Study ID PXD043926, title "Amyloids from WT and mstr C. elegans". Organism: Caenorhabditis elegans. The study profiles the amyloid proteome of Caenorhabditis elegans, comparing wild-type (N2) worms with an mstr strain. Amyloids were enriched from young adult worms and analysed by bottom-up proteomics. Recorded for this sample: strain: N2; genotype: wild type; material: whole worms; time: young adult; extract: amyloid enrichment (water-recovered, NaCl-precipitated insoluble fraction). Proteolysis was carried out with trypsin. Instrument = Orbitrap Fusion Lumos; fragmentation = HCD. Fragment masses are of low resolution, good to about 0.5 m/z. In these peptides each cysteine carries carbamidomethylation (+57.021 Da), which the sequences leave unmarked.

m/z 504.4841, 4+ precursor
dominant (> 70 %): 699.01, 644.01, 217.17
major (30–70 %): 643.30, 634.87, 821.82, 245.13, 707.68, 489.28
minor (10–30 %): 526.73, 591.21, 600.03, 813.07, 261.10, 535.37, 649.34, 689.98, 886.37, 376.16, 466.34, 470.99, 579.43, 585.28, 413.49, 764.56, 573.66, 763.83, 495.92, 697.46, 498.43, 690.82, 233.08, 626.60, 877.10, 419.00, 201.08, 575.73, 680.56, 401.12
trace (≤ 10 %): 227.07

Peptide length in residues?
The peptide is 17 residues long.

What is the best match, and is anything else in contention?
LMEDLQSEEDKGNHQNK, probability 99%

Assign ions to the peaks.
217.17 a2, 643.30 y11++, 634.87 y16+++, 821.82 y14++, 245.13 b2, 707.68 y12++, 489.28 b4, 600.03 y10++, 261.10 y2, 535.37 y9++, 886.37 y15++, 470.99 y8++, 413.49 y7++, 763.83 y13++, 697.46 y6, 877.10 y15-H2O++, 227.07 b2-H2O

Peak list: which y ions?
y2, y6, y7, y8, y9, y10, y11, y12, y13, y14, y15 and y16.

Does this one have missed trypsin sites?
Cleavage was missed after K11, for a total of 1.

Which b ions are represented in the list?
b2 and b4.